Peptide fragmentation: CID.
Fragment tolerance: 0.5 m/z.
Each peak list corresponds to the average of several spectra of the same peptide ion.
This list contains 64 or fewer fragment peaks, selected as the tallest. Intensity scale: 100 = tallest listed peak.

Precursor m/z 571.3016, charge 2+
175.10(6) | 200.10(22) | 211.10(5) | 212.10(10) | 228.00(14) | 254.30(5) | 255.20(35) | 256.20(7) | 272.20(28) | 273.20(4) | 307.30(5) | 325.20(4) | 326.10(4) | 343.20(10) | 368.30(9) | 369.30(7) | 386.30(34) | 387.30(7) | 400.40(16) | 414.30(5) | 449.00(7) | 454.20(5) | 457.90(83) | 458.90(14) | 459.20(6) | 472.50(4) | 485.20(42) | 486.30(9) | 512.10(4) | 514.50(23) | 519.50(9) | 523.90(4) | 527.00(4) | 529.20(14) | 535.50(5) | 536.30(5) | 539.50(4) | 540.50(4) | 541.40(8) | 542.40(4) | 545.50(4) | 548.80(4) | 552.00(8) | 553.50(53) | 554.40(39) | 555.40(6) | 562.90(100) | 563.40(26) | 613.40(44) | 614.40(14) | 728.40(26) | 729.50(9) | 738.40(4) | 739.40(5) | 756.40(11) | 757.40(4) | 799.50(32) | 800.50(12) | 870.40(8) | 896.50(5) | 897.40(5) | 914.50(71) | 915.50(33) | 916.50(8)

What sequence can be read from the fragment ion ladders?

The precursor sits at m/z 571.3016 with charge 2+, so the neutral mass is 1140.589 Da.

y ladder (C-terminus first), start = water + proton (19.018):
y1 175.10: +156.08 = R
y2 272.20: +97.10 = P
y3 386.30: +114.10 = N
y4 485.20: +98.90 = V
y5 613.40: +128.20 = K/Q
y6 728.40: +115.00 = D
y7 799.50: +71.10 = A
y8 914.50: +115.00 = D
Last y -> MH+ (whole peptide): 227.10 = a gap (could be A + R, or K/Q + V, or L/I + N, in either order)

We read the b series from the N-terminus, starting from a proton (1.007):
b ion 343.20: +342.19 = a gap (could be R + W, in either order)
b ion 414.30: +71.10 = A
b ion 529.20: +114.90 = D
b ion 756.40: +227.20 = a gap (could be A + R, or K/Q + V, or L/I + N, in either order)
b ion 870.40: +114.00 = N
Difference between MH+ less water and the last b ion: 253.19 = a gap (could be P + R, in either order)

The steps fix [227.10]DAD(K/Q)VNPR, where a mass stands for residues that they leave open.

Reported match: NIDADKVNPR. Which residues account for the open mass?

Gap 227.10 -> NI (227.127)
Whole peptide: calculated 1140.589 Da, measured 1140.589.

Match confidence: 0.99
Peaks accounted for:
y_1 175.10
a_2 200.10
b_2-NH3 211.10
y_2-NH3 255.20
y_2 272.20
y_5²⁺ 307.30
b_3-H2O 325.20
b_3-NH3 326.10
b_3 343.20
y_3-H2O 368.30
y_3 386.30
y_3 iso1 387.30
y_7²⁺ 400.40
b_4 414.30
y_8²⁺ 457.90
y_4 485.20
y_4 iso1 486.30
y_9²⁺ 514.50
b_5 529.20
y_5 613.40
y_5 iso1 614.40
y_6 728.40
y_6 iso1 729.50
b_7-H2O 738.40
b_7-NH3 739.40
b_7 756.40
b_7 iso1 757.40
y_7 799.50
y_7 iso1 800.50
b_8 870.40
y_8-H2O 896.50
y_8-NH3 897.40
y_8 914.50
y_8 iso1 915.50